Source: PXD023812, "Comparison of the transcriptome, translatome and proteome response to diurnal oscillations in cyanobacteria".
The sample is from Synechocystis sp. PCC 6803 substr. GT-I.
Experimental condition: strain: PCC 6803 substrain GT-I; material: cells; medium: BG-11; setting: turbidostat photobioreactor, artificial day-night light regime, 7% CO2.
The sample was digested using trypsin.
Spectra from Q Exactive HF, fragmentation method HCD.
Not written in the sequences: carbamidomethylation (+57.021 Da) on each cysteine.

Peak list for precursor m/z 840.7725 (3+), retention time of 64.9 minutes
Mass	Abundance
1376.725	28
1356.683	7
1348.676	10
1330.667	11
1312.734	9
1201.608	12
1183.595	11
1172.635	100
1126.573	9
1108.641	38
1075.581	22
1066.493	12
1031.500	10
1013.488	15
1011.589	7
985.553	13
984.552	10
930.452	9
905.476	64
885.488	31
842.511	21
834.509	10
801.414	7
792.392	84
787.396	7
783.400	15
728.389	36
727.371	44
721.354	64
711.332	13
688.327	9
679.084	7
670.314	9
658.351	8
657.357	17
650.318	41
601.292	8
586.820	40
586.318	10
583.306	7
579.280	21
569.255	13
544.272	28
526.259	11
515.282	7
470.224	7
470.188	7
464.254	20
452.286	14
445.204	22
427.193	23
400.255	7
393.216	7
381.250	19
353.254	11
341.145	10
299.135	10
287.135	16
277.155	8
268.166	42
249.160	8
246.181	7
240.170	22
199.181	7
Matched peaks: 246.181 (y2), 268.166 (PGI internal), 287.135 (b3), 381.250 (PGIL internal), 393.216 (y3), 400.255 (y4-64), 427.193 (b5-18), 445.204 (b5), 452.286 (PGILA internal), 464.254 (y4), 515.282 (y5-64), 526.259 (b6-18), 544.272 (b6), 579.280 (y5), 586.318 (y6-64), 586.820 (y12^2), 601.292 (b7), 650.318 (y6), 657.357 (y7-64), 670.314 (b8-18), 688.327 (b8), 721.354 (y7), 728.389 (y8-64), 783.400 (b9-18), 792.392 (y8), 801.414 (b9), 905.476 (y9), 930.452 (b10), 1011.589 (y11-64), 1013.488 (b11-18), 1031.500 (b11), 1075.581 (y11), 1108.641 (y12-64), 1126.573 (b12-18), 1172.635 (y12), 1183.595 (b13-18), 1201.608 (b13), 1312.734 (y14-64), 1330.667 (b14-18), 1348.676 (b14), 1376.725 (y14)
Plausible peptides:
* SAQSAVGSIETIGFPGILAAADAM[+15.9949]VK: 99%
PTMs: oxidation on M24
Precursor mass error: +0.6 ppm
Intensity explained: 76%
Precursor neutral mass: 2519.296 Da
Stretches of unproven order: S1-Q3, S4-A5, G16-I17, V25-K26